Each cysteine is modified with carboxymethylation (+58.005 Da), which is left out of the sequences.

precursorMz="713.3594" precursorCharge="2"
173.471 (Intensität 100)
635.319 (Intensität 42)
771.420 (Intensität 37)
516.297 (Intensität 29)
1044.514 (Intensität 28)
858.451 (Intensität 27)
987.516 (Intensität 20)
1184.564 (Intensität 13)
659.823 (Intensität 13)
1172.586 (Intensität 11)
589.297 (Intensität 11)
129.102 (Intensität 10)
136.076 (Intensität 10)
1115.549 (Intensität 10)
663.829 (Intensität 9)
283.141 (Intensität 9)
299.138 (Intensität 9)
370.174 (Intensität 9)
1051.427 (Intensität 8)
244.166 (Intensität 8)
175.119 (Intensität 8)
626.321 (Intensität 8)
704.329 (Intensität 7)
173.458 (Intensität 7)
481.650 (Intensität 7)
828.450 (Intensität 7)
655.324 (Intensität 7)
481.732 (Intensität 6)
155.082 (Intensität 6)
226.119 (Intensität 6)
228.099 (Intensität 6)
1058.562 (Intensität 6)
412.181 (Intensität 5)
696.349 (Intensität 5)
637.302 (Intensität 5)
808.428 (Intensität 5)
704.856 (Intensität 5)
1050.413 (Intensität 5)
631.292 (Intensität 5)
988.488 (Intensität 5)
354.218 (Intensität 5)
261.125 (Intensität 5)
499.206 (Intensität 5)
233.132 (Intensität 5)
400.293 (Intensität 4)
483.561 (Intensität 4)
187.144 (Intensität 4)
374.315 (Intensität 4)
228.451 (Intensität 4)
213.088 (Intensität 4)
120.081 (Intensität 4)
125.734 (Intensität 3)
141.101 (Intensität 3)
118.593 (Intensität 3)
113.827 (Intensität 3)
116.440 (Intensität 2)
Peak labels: y1 +R (175.119) | y4 +PPF (516.297) | y7 +PGT (771.420) | y8 +S (858.451) | y10 +GE (1044.514) | y11 +A (1115.549) | y12 +G (1172.586) | y13^2+ +P (635.319) | y14^2+ +G (663.829) | y13-H2O^2+ (626.321) | y14-NH3^2+ (655.324) | b8-H2O (637.302) | a2 (129.102) | precursor-NH3^2+ (704.856) | internal GP (155.082) | internal PGA (226.119) | internal GPGA (283.141) | internal PGAGE (412.181) | imm F (120.081)
What it could be:
1. VGPGAGESPGTPPFR [99%]
Bond coverage: 9 of 14 | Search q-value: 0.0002 | Neutral mass: 1424.704 Da | Order taken from the database: G6-E7, P9-T11, P12-F14

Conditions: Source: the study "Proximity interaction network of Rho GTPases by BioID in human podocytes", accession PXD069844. The sample under study is from Homo sapiens. Conditions of this sample: material: immortalized podocytes, streptavidin pulldown; treatment: BioID bait Cdc42; genotype: wild type. The digest was prepared with trypsin. Instrument | Orbitrap Fusion.